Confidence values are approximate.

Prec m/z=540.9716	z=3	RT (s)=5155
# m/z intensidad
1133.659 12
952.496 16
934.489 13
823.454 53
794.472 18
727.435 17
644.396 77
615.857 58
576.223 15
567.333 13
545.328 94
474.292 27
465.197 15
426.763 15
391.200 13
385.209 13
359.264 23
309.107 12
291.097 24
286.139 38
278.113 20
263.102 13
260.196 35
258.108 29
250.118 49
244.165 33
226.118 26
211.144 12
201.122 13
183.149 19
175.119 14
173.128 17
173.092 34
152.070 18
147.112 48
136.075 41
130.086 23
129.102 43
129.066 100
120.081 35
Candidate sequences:
  NYLPPLEPVKPEPK (prob. 0.90)
Calculated monoisotopic mass: 1619.8923 Da
Precursor mass error: +0.4 ppm
Matched intensity: 31%
Backbone bonds with an ion: 6 of 13
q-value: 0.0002
Precursor neutral mass: 1619.893 Da
Stretches of unproven order: N1-Y2, P5-E7, P8-E12
Identified fragments: 615.857: y11++; 250.118: a2; 147.112: y1; 129.102: y1-H2O; 136.075: imm. Y; 244.165: y2; 130.086: y1-NH3; 278.113: b2; 794.472: y7; 567.333: y10++; 391.200: b3; 1133.659: y10

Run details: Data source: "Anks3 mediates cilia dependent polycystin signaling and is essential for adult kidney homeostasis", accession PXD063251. The sample derives from Mus musculus. Sample conditions: strain: Pkd1 flox/flox; Pax8rtTA; TetOCre; material: primary kidney cell culture; extract: anti-Anks3 immunoprecipitate, 75 kDa gel band. The protease used was trypsin. Spectra were acquired on Q Exactive Plus.